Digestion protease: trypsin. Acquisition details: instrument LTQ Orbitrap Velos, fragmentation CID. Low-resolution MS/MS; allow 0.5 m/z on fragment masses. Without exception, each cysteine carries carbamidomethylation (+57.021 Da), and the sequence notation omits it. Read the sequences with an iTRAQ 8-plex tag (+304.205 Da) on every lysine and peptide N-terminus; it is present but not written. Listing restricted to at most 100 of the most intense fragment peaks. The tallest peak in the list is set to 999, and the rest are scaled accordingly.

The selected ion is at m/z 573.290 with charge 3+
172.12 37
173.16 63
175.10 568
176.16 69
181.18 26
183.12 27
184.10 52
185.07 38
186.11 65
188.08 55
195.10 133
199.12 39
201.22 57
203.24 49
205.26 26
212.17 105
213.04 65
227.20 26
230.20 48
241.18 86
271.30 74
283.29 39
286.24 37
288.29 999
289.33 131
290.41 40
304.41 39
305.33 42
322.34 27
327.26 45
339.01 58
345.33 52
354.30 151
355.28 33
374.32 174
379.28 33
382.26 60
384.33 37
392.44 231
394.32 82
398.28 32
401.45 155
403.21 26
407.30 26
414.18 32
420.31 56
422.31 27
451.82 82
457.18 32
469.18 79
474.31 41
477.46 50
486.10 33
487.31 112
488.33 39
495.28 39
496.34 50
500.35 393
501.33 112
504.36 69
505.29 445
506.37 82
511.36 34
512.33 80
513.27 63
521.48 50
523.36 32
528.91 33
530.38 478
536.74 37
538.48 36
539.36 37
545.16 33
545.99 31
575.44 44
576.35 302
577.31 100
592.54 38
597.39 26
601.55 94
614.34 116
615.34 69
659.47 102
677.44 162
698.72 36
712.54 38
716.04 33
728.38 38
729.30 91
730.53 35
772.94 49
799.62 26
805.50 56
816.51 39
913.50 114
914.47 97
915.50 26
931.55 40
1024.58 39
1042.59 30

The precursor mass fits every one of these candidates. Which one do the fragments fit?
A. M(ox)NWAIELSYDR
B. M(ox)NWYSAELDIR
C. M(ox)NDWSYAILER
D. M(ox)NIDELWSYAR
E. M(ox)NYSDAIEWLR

Option E.

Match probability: 0.95
Assignments: {"y1": 175.10, "y2": 288.29, "y6(2+)": 394.32, "y7(2+)": 451.82, "y3": 474.31, "y9(2+)": 576.35, "b3": 729.30, "b4": 816.51}